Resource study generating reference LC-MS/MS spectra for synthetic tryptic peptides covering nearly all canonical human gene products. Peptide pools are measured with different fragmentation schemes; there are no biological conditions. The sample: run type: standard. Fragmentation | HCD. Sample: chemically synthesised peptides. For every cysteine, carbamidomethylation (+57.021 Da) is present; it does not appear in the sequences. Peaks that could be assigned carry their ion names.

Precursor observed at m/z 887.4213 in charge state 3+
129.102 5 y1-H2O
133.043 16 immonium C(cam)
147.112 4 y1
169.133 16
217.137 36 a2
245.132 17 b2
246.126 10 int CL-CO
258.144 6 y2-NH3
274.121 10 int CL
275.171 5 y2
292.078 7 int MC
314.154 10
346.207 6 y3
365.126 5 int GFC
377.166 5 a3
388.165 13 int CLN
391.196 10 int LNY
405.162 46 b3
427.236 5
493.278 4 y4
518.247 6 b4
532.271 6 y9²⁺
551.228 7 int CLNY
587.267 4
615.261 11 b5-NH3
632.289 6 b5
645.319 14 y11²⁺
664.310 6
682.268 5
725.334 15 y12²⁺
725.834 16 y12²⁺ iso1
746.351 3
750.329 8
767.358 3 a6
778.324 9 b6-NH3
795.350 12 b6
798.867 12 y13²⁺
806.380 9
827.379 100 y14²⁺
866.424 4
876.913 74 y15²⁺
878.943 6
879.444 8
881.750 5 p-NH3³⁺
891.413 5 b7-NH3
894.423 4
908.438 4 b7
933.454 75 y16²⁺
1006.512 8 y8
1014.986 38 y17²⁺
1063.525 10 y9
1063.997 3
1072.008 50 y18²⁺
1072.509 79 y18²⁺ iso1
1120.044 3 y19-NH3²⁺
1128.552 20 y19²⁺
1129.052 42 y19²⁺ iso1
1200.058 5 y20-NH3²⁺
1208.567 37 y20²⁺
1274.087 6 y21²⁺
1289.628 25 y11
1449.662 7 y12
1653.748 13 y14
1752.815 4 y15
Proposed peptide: IMCLNYLVGFCPEGPKCQFAQK
Assignment confidence: 0.99
PTMs: only the fixed ones
Formula: C118H182N30O32S4
Theoretical neutral mass: 2659.2419 Da
Precursor error: +0.1 ppm
Bonds covered: 17 of 21
Neutral mass: 2659.242 Da